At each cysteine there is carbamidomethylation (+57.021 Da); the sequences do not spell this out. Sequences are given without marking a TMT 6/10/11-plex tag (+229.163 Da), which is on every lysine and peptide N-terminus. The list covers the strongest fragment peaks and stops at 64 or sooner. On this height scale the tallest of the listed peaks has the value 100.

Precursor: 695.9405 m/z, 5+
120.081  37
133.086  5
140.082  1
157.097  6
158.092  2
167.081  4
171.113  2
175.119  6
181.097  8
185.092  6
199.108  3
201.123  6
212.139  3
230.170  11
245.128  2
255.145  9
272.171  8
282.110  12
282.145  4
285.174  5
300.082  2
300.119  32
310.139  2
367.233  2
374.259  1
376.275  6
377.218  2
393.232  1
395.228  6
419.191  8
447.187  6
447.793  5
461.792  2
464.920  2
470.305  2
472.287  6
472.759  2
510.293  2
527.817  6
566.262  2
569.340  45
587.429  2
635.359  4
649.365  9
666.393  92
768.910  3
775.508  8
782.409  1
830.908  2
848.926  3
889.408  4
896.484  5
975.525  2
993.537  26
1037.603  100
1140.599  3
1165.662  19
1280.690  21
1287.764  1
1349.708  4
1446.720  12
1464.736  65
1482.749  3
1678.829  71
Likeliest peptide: KTSFDQDSDVDIFPS(ph)DFPTEPPSLPR
Certainty: likely, 70%
Runners-up: KTSFDQDS(ph)DVDIFPSDFPTEPPSLPR (unlikely, 30%)
The peaks do not settle the modification site.
Protein: DNA topoisomerase 2-beta (TOP2B, Q02880)
Precursor neutral mass: 3474.666 Da
Assignments (best match): 120.081 [imm. F], 157.097 [internal PS-CO], 158.092 [y1-NH3], 167.081 [internal PS-H2O], 171.113 [internal PT-CO], 175.119 [y1], 181.097 [internal PT-H2O], 185.092 [internal PS], 199.108 [internal PT], 201.123 [internal SL], 230.170 [intact tag], 245.128 [internal FP], 255.145 [y2-NH3], 272.171 [y2], 282.145 [internal PPS], 285.174 [y5(2+)], 395.228 [internal PPSL], 461.792 [b4(2+)], 472.287 [y4], 569.340 [y5], 587.429 [b1], 649.365 [y6-NH3], 666.393 [y6], 775.508 [b3], 782.409 [b10-H2O(2+)], 848.926 [b11(2+)], 896.484 [y8], 975.525 [y9-H2O], 993.537 [y9], 1037.603 [b5], 1140.599 [y10], 1165.662 [b6], 1280.690 [b7], 1349.708 [b8-H2O], 1464.736 [b9-H2O], 1482.749 [b9], 1678.829 [b11-H2O]

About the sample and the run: Species sampled: Homo sapiens. Urea lysis, reduction/alkylation, trypsin digestion, TMT 10-plex labelling, high-pH reversed-phase fractionation (24 global, 12 Fe3+-IMAC phospho fractions), nano C18 LC on Q Exactive, data-dependent HCD top 12. Sample conditions: strain: hiPSC-derived retinal pigment epithelium (from IMR-90 fibroblast iPSCs); material: cells. Digestion protease: trypsin. Measurements were performed with Q Exactive as the instrument. Fragment m/z values are singly charged equivalents where a charge could be assigned, and as recorded otherwise.